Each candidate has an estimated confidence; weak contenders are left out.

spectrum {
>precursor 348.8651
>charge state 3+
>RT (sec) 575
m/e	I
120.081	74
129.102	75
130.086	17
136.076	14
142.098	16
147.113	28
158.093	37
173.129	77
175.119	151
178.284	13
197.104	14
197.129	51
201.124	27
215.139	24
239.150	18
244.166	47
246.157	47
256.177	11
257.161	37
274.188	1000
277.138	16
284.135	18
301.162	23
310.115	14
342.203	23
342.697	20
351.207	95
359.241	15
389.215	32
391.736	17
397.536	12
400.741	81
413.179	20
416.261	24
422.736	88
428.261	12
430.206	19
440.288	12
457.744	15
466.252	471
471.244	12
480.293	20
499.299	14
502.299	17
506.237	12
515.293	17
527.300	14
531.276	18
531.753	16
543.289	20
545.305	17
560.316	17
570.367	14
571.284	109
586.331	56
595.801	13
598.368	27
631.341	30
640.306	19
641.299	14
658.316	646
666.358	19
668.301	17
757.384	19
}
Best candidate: LSGREIDVR
Chance of being right: 0.50
Lower-ranked matches: ISGREIDVR 0.50
Assigned peaks (best match): 274.188 (y2); 466.252 (y8(2+)); 175.119 (y1); 422.736 (y7(2+)); 173.129 (a2); 158.093 (y1-NH3); 257.161 (y2-NH3); 389.215 (y3); 631.341 (y5); 201.124 (b2); 301.162 (internal SGR); 543.289 (b5); 430.206 (internal SGRE); 502.299 (y4); 515.293 (a5); 256.177 (y2-H2O)

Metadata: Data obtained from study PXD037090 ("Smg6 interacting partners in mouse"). Organism(s): Mus musculus. Sample conditions: material: chromatoid body from testis; genotype: Smg6 germ-cell conditional knockout (Ngn3-Cre); extract: DDX4 immunoprecipitation (chromatoid body isolation). The digesting enzyme was trypsin. Fragmentation was carried out by HCD, with LTQ Orbitrap Elite as the instrument.